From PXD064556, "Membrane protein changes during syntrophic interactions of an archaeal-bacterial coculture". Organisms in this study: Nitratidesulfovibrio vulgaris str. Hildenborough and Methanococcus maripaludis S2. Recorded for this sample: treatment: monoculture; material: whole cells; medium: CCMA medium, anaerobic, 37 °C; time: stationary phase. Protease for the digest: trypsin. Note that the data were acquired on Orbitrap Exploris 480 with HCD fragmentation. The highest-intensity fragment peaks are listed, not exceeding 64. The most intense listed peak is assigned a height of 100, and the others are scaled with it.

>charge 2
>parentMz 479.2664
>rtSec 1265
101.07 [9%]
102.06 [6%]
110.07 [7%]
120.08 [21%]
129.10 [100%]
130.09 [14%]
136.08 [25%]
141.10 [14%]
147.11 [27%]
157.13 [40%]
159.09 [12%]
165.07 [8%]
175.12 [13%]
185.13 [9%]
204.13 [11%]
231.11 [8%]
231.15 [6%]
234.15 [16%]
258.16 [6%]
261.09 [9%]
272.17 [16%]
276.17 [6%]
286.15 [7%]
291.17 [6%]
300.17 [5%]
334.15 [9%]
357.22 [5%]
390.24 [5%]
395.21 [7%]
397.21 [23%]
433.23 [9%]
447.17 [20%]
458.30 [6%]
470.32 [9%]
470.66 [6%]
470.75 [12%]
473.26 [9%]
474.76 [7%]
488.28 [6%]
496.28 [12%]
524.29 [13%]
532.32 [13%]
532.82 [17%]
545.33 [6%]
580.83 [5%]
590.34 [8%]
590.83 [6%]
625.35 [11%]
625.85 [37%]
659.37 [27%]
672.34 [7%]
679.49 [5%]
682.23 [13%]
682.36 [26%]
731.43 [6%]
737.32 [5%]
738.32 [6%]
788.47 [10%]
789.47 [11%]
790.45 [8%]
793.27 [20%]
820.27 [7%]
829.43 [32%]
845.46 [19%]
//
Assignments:
ion	m/z
immonium F	120.08
y1-H2O	129.10
y1-NH3	130.09
immonium Y	136.08
y1	147.11
immonium W	159.09
y2	234.15
b2-H2O	258.16
b2	276.17
y3	397.21
internal FWV	433.23
parent-NH3++	470.75
y4	496.28
y5	682.36
y6	829.43
Leading candidate: KFWVYSK - secure, 99%
Mods: none | Mass error: +6.5 ppm | Explained intensity: 39% | Cleavages seen: 6 of 6 | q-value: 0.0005